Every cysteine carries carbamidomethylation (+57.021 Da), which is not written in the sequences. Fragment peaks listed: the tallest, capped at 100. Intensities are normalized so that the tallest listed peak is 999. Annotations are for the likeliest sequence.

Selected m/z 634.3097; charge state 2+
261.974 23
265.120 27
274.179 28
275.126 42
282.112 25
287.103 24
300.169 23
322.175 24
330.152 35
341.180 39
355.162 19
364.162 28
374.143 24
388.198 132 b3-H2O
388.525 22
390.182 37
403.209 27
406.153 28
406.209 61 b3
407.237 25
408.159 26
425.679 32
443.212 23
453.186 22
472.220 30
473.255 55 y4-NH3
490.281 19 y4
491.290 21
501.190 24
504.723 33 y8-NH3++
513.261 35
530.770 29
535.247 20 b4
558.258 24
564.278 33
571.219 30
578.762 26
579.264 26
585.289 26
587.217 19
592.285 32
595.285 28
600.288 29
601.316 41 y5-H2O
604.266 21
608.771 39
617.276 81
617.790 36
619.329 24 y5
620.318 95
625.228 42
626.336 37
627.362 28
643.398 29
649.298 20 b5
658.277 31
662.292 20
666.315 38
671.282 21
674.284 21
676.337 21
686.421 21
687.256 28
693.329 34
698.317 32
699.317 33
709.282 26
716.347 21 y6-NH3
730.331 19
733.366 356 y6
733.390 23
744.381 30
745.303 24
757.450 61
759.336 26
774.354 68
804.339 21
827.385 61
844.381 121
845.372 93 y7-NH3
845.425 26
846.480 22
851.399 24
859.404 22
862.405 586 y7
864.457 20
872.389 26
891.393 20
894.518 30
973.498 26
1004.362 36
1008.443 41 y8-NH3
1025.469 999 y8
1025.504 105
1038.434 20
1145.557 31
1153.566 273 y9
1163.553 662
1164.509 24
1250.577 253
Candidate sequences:
#1 NKYENELAMR - 99%
Modifications: none
Molecular formula: C53H86N16O18S
Theoretical neutral mass: 1266.6027 Da
Residues whose order the peaks leave open: L7-R10

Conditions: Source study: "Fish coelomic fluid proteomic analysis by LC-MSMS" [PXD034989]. Protease: trypsin. Instrument | timsTOF Pro.